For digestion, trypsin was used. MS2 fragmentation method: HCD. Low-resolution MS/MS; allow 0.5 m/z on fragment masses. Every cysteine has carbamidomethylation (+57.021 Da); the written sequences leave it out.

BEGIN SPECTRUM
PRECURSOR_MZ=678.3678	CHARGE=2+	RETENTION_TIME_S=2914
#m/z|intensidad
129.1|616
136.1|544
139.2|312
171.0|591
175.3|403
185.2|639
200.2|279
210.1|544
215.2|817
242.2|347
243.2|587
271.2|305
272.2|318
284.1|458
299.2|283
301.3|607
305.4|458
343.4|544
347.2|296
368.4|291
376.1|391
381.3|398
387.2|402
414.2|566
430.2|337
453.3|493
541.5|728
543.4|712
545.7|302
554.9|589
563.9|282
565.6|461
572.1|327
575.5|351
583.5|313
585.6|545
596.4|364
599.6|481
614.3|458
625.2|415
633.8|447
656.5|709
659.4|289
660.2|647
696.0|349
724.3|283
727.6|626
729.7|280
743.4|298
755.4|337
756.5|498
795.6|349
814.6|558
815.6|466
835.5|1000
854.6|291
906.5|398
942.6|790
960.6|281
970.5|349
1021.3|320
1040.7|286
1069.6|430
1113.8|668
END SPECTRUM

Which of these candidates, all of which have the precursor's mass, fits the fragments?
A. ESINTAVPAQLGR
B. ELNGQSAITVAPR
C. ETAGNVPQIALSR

Candidate B, ELNGQSAITVAPR. Match counts for b and y ions: 3 for A, 12 for B and 3 for C.

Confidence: 0.99
Fragment annotation:
mz,ion
215.2,a2
942.6,y9
543.4,y5
656.5,y6
1113.8,y11
727.6,y7
243.2,b2
414.2,b4
814.6,y8
343.4,y3
175.3,y1
272.2,y2